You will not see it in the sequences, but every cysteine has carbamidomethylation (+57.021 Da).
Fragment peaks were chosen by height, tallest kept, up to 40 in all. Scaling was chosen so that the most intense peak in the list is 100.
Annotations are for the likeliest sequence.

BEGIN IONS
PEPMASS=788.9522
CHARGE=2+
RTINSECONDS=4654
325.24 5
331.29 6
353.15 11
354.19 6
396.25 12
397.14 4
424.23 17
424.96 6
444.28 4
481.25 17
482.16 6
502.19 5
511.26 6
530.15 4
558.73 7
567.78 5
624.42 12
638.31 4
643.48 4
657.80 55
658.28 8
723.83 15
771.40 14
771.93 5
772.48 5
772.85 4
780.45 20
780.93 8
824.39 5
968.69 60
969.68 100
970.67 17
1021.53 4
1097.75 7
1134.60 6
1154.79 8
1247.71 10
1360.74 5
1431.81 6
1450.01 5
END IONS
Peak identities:
| m/z | ion |
|---|---|
| 331.29 | y3 |
| 444.28 | y4 |
| 968.69 | y9 |
| 353.15 | b4 |
| 424.23 | b5 |
| 481.25 | b6 |
| 1360.74 | y14-H2O |
| 325.24 | a4 |
| 396.25 | a5 |
| 780.93 | precursor-NH3++ |
| 482.16 | b6 13C |
Likeliest peptide: (-17.03)-QSGPAGKPVNTLLLAK
Probability correct: 99%
Monoisotopic mass: 1575.8984 Da
Error: -5.4 ppm
Intensity explained: 30%
Cleavages seen: 6 of 15
Protein: Succinate--CoA ligase [ADP-forming] subunit beta, mitochondrial (AB1Y20_012621, A0AB34IL53)
Residues the ladder does not order: Q1-P4, P8-L12, L14-K16

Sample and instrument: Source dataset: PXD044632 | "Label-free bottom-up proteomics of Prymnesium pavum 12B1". Material from Prymnesium parvum was analysed. Proteins were proteolysed with trypsin. MS/MS on Orbitrap Fusion, fragmentation by CID. Fragment m/z values are accurate only to about 0.5.